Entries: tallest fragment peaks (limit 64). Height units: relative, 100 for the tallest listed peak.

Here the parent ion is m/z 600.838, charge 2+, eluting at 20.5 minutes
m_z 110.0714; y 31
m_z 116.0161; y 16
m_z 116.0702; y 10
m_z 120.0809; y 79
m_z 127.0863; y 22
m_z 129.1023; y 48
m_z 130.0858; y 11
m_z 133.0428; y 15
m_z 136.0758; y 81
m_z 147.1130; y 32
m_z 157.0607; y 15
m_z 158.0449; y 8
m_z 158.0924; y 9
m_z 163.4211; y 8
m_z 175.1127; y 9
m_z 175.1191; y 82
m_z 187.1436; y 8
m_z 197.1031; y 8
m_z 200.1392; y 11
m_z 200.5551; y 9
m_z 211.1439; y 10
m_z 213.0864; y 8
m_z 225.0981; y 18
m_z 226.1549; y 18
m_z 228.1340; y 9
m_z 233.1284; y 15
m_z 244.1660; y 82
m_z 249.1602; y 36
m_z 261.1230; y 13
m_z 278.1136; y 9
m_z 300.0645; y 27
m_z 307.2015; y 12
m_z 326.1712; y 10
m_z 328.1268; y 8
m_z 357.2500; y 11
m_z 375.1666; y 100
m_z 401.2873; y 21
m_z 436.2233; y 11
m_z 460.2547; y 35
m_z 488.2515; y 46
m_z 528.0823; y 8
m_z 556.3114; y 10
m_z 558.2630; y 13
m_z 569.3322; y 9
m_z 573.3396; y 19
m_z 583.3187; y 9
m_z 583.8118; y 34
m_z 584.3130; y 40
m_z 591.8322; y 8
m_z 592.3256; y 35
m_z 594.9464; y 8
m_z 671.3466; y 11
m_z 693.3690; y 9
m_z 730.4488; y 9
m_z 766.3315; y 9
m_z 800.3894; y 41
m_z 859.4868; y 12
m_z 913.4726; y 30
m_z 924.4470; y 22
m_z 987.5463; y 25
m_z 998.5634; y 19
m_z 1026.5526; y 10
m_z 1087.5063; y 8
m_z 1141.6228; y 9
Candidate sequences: {"[Carbamidomethyl]-RQESLELIR": 0.65, "another sequence or form": 0.35}
Measured neutral mass: 1199.661 Da
Labelled peaks: 175.12 is y_1 | 800.39 is b_6 | 592.33 is p-NH3++ | 913.47 is b_7 | 987.55 is y_8 | 401.29 is y_3 | 998.56 is a_8 | 558.26 is b_4 | 859.49 is y_7 | 671.35 is b_5 | 1026.55 is b_8 | 730.45 is y_6 | 158.09 is y_1-NH3 | 591.83 is p-H2O++

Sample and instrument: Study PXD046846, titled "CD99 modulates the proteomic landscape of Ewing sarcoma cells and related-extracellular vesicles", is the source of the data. The sample originates from Homo sapiens. The sample: strain: TC-71; material: extracellular vesicles from cell culture medium; health: Ewing sarcoma; medium: IMDM with 10% vesicle-depleted fetal bovine serum; time: 24 h conditioning; extract: RIPA lysate, tryptic digest. enzyme=trypsin. MS used: Q Exactive.